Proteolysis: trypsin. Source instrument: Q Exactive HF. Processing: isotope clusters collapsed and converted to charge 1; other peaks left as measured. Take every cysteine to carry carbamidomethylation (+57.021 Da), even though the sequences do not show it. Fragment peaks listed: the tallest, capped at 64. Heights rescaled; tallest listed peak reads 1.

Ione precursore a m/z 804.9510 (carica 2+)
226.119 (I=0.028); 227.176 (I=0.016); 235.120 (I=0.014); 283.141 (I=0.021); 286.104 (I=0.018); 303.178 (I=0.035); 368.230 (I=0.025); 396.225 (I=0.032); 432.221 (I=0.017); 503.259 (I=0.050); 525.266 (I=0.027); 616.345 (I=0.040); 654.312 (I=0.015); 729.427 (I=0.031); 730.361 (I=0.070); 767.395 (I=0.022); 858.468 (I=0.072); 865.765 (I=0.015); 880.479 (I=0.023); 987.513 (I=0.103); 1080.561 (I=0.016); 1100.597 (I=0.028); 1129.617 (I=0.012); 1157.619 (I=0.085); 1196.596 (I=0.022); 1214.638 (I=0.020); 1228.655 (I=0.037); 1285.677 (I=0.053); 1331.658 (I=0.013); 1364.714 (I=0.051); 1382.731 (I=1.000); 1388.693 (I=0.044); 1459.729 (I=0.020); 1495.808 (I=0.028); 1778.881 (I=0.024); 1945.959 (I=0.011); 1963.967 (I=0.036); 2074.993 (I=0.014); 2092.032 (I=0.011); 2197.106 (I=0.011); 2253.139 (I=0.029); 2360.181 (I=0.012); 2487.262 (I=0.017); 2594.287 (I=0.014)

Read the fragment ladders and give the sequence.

Taking the precursor at m/z 804.9510 with its charge of 2+, we get a neutral mass of 1607.887 Da.

Reading the y ions from the C-terminus, with water plus a proton (19.018) as the start:
y2 303.178: +284.160 = a gap that could be Q + R
y3 432.221: +129.043 = E
y4 503.259: +71.038 = A
y5 616.345: +113.086 = L/I
y6 729.427: +113.082 = L/I
y7 858.468: +129.041 = E
y8 987.513: +129.045 = E
y9 1100.597: +113.084 = L/I
y10 1157.619: +57.022 = G
y11 1228.655: +71.036 = A
y12 1285.677: +57.022 = G
y13 1382.731: +97.054 = P
y14 1495.808: +113.077 = L/I
Difference between MH+ and the last y ion: 113.09 = L/I

b-ion series, N-terminus onward, starting at 1.007 (a proton):
b2 227.176: +226.169 = perhaps L/I + L/I
b ion 880.479: +653.303 = a gap, left open

Putting the steps together: LLPGAGLEELLAE<gap 284.160>. This is not a full sequence. Leu and Ile weigh the same, so both are written L.

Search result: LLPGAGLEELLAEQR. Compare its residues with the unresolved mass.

- QR: calculated 284.160, observed 284.160
The whole peptide comes to 1607.888 Da, against 1607.887 measured.

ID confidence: confident, 99%
Matched peaks: 303.18 y2, 432.22 y3, 503.26 y4, 616.35 y5, 729.43 y6, 858.47 y7, 987.51 y8, 1100.60 y9, 1157.62 y10, 1228.66 y11, 1285.68 y12, 1382.73 y13, 1495.81 y14, 227.18 b2, 880.48 b9, 1364.71 y13-H2O, 226.12 PGA internal, 283.14 PGAG internal, 396.23 PGAGL internal, 525.27 PGAGLE internal